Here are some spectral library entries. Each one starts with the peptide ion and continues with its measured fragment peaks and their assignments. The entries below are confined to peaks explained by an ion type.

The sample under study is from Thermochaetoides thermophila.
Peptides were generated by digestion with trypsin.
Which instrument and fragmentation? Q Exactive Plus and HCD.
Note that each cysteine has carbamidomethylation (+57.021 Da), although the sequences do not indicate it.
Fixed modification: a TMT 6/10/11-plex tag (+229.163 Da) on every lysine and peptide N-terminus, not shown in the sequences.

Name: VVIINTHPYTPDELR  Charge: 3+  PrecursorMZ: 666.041
110.071/99 = immonium H
136.075/11 = immonium Y
175.119/14 = y1
230.170/26 = whole tag
288.202/23 = y2
329.238/11 = b1
417.245/13 = y3
428.306/21 = b2
541.390/40 = b3
629.324/20 = y5
654.474/29 = b4
730.371/16 = y6
768.517/39 = b5
841.568/7 = a6
851.555/15 = b6-H2O
869.565/42 = b6
893.435/15 = y7
990.488/100 = y8
Probability correct: 0.99